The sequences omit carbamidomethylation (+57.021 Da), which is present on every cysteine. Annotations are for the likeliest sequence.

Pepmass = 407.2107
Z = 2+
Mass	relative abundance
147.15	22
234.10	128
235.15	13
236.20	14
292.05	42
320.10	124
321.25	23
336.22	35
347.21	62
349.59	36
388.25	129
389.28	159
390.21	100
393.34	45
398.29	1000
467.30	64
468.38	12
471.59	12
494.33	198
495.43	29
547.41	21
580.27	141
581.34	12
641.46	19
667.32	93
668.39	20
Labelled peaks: 147.15 [y1], 234.10 [y2], 347.21 [y3], 494.33 [y4], 320.10 [b3], 467.30 [b4], 580.27 [b5], 667.32 [b6], 292.05 [a3], 398.29 [precursor-H2O^2], 468.38 [b4 isotope], 495.43 [y4 isotope], 581.34 [b5 isotope], 668.39 [b6 isotope]
Candidate: (fo)-SGFFISK (prob. 85%); S(fo)GFFISK (prob. 5%)
PTMs: formylation on the N-terminus | Monoisotopic mass: 812.4069 Da | Mass error: -0.0 ppm

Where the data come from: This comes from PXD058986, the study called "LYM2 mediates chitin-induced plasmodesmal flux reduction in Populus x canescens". Material from Populus tremula x Populus alba was analysed. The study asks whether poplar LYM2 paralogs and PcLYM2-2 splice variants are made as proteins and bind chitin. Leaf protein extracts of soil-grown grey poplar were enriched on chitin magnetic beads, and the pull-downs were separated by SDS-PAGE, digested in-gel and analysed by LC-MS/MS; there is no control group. Sample conditions: strain: INRA 717-1B4; material: leaf; extract: chitin bead affinity pull-down, SDS-PAGE gel slice in-gel tryptic digest. Enzyme used for proteolysis: trypsin. Recorded on LTQ Orbitrap Velos. MS2 resolution: low (0.5 m/z tolerance).